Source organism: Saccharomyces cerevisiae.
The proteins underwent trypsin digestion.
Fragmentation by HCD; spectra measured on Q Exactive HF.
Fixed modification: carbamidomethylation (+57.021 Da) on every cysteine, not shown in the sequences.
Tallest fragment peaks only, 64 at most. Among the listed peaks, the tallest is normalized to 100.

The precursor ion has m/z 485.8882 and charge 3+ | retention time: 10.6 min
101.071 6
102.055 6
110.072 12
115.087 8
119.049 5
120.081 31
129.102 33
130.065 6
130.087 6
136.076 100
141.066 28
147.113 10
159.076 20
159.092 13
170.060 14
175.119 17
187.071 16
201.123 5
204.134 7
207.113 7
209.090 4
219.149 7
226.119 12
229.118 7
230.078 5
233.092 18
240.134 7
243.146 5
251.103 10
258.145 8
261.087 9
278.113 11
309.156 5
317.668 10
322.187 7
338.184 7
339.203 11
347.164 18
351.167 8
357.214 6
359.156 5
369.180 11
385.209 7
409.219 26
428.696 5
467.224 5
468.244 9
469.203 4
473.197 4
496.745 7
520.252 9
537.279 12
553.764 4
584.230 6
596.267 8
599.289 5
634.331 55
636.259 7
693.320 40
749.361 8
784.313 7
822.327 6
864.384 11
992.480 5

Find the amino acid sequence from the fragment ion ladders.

The precursor at m/z 485.8882, charge 3+, has a neutral mass of 1454.643 Da.

y-ion ladder, read starting at the C-terminus, from H2O plus a proton (19.018):
y1 175.119: +156.101 = R
y2 322.187: +147.068 = F
y3 409.219: +87.032 = S
y4 537.279: +128.060 = Q
y5 634.331: +97.052 = P
y6 749.361: +115.030 = D
y7 864.384: +115.023 = D
y8 992.480: +128.096 = K
Last y ion to whole peptide (MH+): 463.17 = a gap, left open

b-ion ladder, read starting at the N-terminus, from a single proton (1.007):
b? 187.071: +186.064 = a gap that may be W, or A + D, or E + G (this step gives no order)
b? 822.327: +635.256 = a gap, left open

Between the cleavages of b 187.071 and y 992.480, by the precursor mass: 277.11 = a gap that may be N + Y (this step gives no order)

Putting the steps together: [186.064][277.11]KDDPQSFR. This is not a full sequence.

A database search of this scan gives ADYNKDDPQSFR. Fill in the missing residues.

186.064 = AD (calculated 186.064)
277.11 = YN (calculated 277.106)
Total: 1454.643 Da calculated, 1454.643 Da from the precursor.

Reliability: very strong, 99%
Fragment matches: 136.08: immonium Y, 634.33: y5, 120.08: immonium F, 409.22: y3, 159.08: a2, 175.12: y1, 187.07: b2, 537.28: y4, 226.12: int PQ, 864.38: y7, 278.11: int YN, 317.67: y5^2, 520.25: y4-NH3, 749.36: y6, 496.75: y8^2, 322.19: y2, 101.07: immonium Q, 822.33: b7, 992.48: y8, 359.16: int KDD, 309.16: y5-NH3^2, 243.15: int NK, 553.76: y9^2, 473.20: int NKDD